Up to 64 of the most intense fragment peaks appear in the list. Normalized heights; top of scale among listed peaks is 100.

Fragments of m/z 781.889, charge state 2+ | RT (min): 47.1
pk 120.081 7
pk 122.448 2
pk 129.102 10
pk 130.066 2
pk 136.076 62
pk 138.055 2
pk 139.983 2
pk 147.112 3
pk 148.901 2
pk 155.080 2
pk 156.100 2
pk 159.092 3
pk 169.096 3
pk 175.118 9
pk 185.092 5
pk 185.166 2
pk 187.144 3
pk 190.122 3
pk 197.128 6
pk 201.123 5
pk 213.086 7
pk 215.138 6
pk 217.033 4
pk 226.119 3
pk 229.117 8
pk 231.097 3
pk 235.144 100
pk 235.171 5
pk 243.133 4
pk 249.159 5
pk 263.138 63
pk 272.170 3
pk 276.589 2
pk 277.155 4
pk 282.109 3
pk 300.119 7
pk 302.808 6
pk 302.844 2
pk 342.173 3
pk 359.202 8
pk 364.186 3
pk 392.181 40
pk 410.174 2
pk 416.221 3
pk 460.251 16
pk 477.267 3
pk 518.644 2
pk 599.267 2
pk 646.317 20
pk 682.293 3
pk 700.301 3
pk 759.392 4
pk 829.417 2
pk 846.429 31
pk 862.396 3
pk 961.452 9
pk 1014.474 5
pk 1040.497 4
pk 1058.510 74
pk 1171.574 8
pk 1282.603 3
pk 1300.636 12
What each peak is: 175.118 -> y1 +R | 359.202 -> y3 +PS | 460.251 -> y4 +T | 646.317 -> y6 +GE | 759.392 -> y7 +L | 846.429 -> y8 +S | 961.452 -> y9 +D | 1058.510 -> y10 +P | 1300.636 -> y12 +EL | 263.138 -> b2 +YV | 392.181 -> b3 +E | 342.173 -> y3-NH3 | 1040.497 -> y10-H2O | 235.144 -> a2 | 364.186 -> a3 | 185.092 -> internal PS | 201.123 -> internal SL | 213.086 -> internal PD | 215.138 -> internal EL-CO | 229.117 -> internal VE | 231.097 -> internal ET | 243.133 -> internal EL | 282.109 -> internal PDS-H2O | 300.119 -> internal PDS | 599.267 -> internal PDSLGE | 136.076 -> Imm-Y
Best match: YVELPDSLGETPSR 0.99
Elemental formula: C68H107N17O25
Calculated monoisotopic mass: 1561.7624 Da
Backbone bonds with an ion: 10 of 13
Observed mass: 1561.763 Da
Order not fixed by the main ion series: Y1-V2, G9-E10, P12-S13

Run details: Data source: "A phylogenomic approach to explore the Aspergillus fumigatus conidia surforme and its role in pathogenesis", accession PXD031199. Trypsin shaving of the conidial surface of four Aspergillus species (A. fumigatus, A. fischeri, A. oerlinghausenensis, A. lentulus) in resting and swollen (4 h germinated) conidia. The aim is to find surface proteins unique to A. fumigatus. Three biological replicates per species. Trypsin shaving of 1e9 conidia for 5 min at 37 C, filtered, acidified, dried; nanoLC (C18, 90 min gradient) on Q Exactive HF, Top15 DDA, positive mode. Recorded for this sample: material: conidial surface peptides (trypsin shaving); medium: potato dextrose agar. Protein cleavage by trypsin. These spectra were measured on Q Exactive HF.